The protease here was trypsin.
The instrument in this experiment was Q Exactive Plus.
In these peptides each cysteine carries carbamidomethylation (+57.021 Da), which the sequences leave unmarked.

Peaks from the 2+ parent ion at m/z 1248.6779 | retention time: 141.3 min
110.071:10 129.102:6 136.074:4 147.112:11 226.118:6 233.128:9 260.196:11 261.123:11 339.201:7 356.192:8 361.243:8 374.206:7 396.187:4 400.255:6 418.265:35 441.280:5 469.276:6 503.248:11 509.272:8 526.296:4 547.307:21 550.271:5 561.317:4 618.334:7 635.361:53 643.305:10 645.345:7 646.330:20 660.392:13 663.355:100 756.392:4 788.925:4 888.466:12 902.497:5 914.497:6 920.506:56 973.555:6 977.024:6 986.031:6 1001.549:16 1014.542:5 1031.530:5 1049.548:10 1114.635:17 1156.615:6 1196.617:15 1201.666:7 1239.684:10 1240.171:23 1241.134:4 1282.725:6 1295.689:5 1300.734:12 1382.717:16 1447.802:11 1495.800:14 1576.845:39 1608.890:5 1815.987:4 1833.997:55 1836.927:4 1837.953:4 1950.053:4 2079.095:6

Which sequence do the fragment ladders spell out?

Precursor neutral mass is 2495.341 Da (m/z 1248.6779, charge state 2+).

The y series is read from the C-terminus and starts from water plus a proton (19.018):
y1 147.112: +128.094 = K
y2 260.196: +113.084 = L/I
y3 361.243: +101.047 = T
y4 418.265: +57.022 = G
y5 547.307: +129.042 = E
y6 660.392: +113.085 = L/I
y8 920.506: +260.114 = a gap that may be L/I + M(+15.99), or P + Y (this step gives no order)
y9 1049.548: +129.042 = E
y10 1196.617: +147.069 = F
y11 1295.689: +99.072 = V
y12 1382.717: +87.028 = S
y13 1495.800: +113.083 = L/I
y14 1608.890: +113.090 = L/I
y16 1833.997: +225.107 = a gap that may be P + Q (this step gives no order)
Last y -> MH+ (whole peptide): 662.35 = an open gap

From the N-terminus, the b series, with one proton (1.007) as its origin:
b ion 356.192: +355.185 = an open gap
b ion 469.276: +113.084 = L/I
b ion 526.296: +57.020 = G
b ion 663.355: +137.059 = H
b ion 888.466: +225.111 = a gap that may be P + Q (this step gives no order)
b ion 1001.549: +113.083 = L/I
b ion 1114.635: +113.086 = L/I
b ion 1201.666: +87.031 = S
b ion 1300.734: +99.068 = V
b ion 1447.802: +147.068 = F
b ion 1576.845: +129.043 = E
b ion 1950.053: +373.208 = an open gap
b ion 2079.095: +129.042 = E

From these steps alone: [gap 355.185]LGH[gap 225.111]LLSVFE[gap 260.114]LEGTLK. L stands for leucine or isoleucine, which have the same mass.

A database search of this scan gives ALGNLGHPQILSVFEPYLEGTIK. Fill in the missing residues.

ALGN accounts for the 355.185 gap (calc. 355.186).
PQ accounts for the 225.111 gap (calc. 225.111).
PY accounts for the 260.114 gap (calc. 260.116).
Total: 2495.342 Da calculated, 2495.341 Da from the precursor.

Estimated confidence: confident
Fragment assignments:
110.071: imm H
129.102: y1-H2O+
136.074: imm Y
147.112: y1+
226.118: int PQ
233.128: int PY-CO
260.196: y2+
261.123: int PY
339.201: int PQI
356.192: b4+
361.243: y3+
374.206: int PYL
400.255: y4-H2O+
418.265: y4+
441.280: a5+
469.276: b5+
503.248: int EPYL
509.272: b6-NH3+
526.296: b6+
547.307: y5+
635.361: a7+
645.345: b7-H2O+
646.330: b7-NH3+
660.392: y6+
663.355: b7+
788.925: b15++
888.466: b9+
902.497: y8-H2O+
920.506: y8+
973.555: a10+
977.024: y17-H2O++
986.031: y17++
1001.549: b10+
1014.542: y18++
1031.530: y9-H2O+
1049.548: y9+
1114.635: b11+
1156.615: y21++
1196.617: y10+
1201.666: b12+
1240.171: parent-NH3++
1282.725: b13-H2O+
1295.689: y11+
1300.734: b13+
1382.717: y12+
1447.802: b14+
1495.800: y13+
1576.845: b15+
1608.890: y14+
1815.987: y16-H2O+
1833.997: y16+
1950.053: b18+
2079.095: b19+